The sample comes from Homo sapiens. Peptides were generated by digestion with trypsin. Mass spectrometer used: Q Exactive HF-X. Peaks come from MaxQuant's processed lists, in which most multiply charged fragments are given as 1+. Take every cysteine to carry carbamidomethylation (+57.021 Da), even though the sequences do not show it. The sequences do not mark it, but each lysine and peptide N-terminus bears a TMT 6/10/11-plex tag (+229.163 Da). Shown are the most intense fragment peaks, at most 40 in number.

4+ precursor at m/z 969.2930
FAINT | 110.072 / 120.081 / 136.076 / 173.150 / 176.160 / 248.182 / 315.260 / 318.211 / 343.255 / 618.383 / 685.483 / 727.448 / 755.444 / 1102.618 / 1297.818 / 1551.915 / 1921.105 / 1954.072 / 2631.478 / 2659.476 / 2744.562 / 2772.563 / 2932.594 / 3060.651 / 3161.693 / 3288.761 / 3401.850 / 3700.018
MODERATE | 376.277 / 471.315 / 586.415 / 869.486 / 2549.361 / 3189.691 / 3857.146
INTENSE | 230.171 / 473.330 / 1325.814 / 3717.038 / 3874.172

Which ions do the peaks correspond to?
376.277 -> y1+ +K, 473.330 -> y2+ +P, 586.415 -> y3+ +L, 685.483 -> y4+ +V, 1102.618 -> y7+ +CQE, 1921.105 -> y12+, 2549.361 -> y17+, 343.255 -> b1+ +L, 471.315 -> b2+ +Q, 618.383 -> b3+ +F, 755.444 -> b4+ +H, 869.486 -> b5+ +N, 1325.814 -> b7+ +VK, 1551.915 -> b9+ +PE, 1954.072 -> b12+ +CLE, 2659.476 -> b16+, 2772.563 -> b17+ +I, 2932.594 -> b18+ +C, 3060.651 -> b19+ +Q, 3189.691 -> b20+ +E, 3288.761 -> b21+ +V, 3401.850 -> b22+ +L, 315.260 -> a1+, 727.448 -> a4+, 1297.818 -> a7+, 2631.478 -> a16+, 2744.562 -> a17+, 3161.693 -> a20+, 3874.172 -> precursor+, 110.072 -> imm H, 120.081 -> imm F, 136.076 -> imm Y, 230.171 -> tag ion

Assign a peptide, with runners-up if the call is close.
LQFHNVKPECLEAYNKICQEVLPK
Assignment confidence: very high, 99%
Lower-ranked matches: none close

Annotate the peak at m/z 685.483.
Ion: y4+. m/z: 685.483. Corresponds to the last 4 residues (VLPK), charge 1+.